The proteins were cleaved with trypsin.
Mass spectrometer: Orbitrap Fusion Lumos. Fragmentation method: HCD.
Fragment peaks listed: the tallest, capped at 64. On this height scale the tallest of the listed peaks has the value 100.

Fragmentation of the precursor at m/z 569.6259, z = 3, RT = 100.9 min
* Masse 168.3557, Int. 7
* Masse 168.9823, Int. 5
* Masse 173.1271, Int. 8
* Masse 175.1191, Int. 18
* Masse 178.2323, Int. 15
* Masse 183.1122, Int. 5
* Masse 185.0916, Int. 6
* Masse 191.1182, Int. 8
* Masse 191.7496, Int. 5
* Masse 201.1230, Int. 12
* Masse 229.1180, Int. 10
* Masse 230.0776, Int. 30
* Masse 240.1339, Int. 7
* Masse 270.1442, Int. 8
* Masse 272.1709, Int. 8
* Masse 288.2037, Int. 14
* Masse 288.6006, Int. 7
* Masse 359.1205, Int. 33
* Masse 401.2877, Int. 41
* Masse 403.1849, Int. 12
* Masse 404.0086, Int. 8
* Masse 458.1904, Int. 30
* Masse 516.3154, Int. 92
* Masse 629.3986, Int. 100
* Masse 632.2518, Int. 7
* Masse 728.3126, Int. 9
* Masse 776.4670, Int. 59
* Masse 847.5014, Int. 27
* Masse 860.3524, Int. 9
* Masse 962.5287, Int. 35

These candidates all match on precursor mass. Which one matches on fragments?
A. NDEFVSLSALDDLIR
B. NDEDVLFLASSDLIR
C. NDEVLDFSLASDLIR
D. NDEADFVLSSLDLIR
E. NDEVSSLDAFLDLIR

Answer: E, NDEVSSLDAFLDLIR. How many b and y ions match? 6 for A, 6 for B, 7 for C, 7 for D and 12 for E.

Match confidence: 0.99
Peak annotations:
175.12: y1
288.20: y2
401.29: y3
516.32: y4
629.40: y5
776.47: y6
847.50: y7
962.53: y8
230.08: b2
359.12: b3
458.19: b4
632.25: b6
728.31: b7-NH3
173.13: internal-SL-CO
183.11: internal-SL-H2O
201.12: internal-SL
229.12: internal-EV
403.18: internal-EVSS